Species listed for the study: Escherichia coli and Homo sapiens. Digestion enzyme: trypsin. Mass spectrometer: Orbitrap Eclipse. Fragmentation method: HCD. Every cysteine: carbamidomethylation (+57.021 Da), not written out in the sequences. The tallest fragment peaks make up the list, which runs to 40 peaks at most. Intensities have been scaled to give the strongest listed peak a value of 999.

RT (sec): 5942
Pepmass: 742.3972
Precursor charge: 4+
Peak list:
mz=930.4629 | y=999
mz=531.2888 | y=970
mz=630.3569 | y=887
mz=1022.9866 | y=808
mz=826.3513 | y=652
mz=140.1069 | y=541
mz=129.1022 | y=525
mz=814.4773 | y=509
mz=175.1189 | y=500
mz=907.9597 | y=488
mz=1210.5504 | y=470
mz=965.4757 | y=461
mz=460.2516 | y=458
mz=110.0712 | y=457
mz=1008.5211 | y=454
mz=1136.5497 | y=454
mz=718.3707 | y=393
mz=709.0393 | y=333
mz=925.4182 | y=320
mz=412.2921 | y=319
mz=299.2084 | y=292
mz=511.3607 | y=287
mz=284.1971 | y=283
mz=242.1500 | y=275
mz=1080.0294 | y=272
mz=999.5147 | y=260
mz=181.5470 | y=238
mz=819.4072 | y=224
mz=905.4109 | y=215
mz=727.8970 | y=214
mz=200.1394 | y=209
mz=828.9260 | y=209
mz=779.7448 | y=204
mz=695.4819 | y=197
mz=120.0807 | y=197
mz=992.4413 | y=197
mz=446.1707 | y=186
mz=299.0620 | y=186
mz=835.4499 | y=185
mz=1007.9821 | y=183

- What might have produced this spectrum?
  KAVIVK(prop)NIDDGTSDRPYSHALVAGIDR
Match probability: 0.90
Other candidates: -

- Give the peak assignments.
  110.0712 H immonium; 175.1189 y1; 200.1394 b2; 242.1500 internal AGI; 284.1971 internal VK(prop); 299.2084 b3; 412.2921 b4; 460.2516 y4; 511.3607 b5; 531.2888 y5; 630.3569 y6; 695.4819 b6; 718.3707 b19^3; 727.8970 y13^2; 779.7448 b21^3; 814.4773 y8; 819.4072 y22^3; 828.9260 y15^2; 907.9597 y17^2; 965.4757 y18^2; 999.5147 b18-H2O^2; 1008.5211 b18^2; 1022.9866 y19^2; 1136.5497 y21^2